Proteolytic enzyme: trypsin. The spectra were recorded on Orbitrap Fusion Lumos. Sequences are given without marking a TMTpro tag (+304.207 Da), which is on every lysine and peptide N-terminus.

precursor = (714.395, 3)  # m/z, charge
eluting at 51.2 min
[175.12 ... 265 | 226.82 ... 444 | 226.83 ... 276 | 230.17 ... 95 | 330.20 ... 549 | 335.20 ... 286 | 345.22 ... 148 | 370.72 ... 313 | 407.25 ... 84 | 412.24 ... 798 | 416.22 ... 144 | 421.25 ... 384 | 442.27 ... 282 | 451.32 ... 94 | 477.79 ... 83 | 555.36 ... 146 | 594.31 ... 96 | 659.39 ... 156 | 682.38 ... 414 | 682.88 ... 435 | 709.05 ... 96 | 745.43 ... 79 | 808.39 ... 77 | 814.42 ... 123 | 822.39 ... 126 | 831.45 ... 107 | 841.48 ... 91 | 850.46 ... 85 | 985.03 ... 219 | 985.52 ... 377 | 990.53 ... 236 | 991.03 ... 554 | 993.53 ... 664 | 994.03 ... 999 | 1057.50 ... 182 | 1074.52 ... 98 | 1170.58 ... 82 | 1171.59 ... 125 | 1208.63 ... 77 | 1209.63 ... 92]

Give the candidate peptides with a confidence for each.
HLNATIINEGDINTRR, 99%

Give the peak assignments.
175.12 -> y(1) +R, 659.39 -> y(5), 330.20 -> y(5)++, 831.45 -> y(7) +GD, 416.22 -> y(7)++, 1074.52 -> y(9) +NE, 594.31 -> y(10)++ +I, 850.46 -> y(15)++, 442.27 -> b(1) +H, 555.36 -> b(2) +L, 335.20 -> b(3)++ +N, 370.72 -> b(4)++ +A, 841.48 -> b(5) +T, 421.25 -> b(5)++, 477.79 -> b(6)++ +I, 814.42 -> y(7)-NH3, 1057.50 -> y(9)-NH3, 1170.58 -> y(10)-NH3, 412.24 -> b(5)-H2O++

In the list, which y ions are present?
y1, y5, y7, y9, y10 and y15.

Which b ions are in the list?
b1, b2, b3, b4, b5 and b6.

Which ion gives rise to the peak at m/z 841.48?
The annotation at m/z 841.48 is b(5), which stands for the first 5 residues (HLNAT), charge 1+.

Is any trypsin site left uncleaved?
The missed-cleavage count is 1, with no cut after R15.